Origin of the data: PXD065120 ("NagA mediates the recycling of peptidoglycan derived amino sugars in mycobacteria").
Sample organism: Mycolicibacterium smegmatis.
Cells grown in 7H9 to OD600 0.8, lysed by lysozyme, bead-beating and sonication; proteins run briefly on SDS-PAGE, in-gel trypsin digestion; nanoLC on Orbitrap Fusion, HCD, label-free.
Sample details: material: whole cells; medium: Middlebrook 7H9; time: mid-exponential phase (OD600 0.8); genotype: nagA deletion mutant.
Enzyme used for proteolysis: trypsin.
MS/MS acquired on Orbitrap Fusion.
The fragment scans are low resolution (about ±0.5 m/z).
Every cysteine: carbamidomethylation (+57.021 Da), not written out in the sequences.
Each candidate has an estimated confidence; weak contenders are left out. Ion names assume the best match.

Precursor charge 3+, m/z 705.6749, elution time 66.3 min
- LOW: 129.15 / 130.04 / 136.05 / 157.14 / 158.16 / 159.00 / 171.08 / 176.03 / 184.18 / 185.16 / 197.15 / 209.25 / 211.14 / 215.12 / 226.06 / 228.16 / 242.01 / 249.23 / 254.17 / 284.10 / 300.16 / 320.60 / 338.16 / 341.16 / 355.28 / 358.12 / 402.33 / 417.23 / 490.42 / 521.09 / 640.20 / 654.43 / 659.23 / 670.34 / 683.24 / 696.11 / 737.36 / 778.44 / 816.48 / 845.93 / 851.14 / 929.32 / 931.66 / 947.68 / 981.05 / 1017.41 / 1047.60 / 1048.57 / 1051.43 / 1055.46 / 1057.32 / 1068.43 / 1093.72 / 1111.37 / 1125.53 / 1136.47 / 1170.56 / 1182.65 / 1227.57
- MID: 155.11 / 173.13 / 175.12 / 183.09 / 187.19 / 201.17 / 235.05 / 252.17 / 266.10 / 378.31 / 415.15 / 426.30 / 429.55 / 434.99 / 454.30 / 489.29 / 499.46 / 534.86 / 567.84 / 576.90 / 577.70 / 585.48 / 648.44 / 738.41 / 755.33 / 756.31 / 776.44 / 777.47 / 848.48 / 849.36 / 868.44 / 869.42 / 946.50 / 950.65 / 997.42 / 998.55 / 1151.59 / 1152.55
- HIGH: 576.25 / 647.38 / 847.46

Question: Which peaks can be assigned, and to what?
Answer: 175.12 y1, 402.33 y3, 489.29 y4, 576.25 y5, 647.38 y6, 776.44 y7, 847.46 y8, 946.50 y9, 1047.60 y10, 738.41 y14^2, 851.14 y16^2, 252.17 b2, 415.15 b3, 640.20 b5, 755.33 b6, 378.31 b6^2, 868.44 b7, 434.99 b7^2, 997.42 b8, 499.46 b8^2, 1068.43 b9, 534.86 b9^2, 585.48 b10^2, 670.34 b12^2, 157.14 y1-H2O, 158.16 y1-NH3, 737.36 b6-H2O, 1051.43 b9-NH3, 136.05 imm(Y), 490.42 y4 iso1, 648.44 y6 iso1, 777.47 y7 iso1, 848.48 y8 iso1, 869.42 b7 iso1, 947.68 y9 iso1, 1048.57 y10 iso1

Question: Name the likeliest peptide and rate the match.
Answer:
1. NHYPQDLEATVAEASSQVR, confident

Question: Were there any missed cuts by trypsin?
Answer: There are none.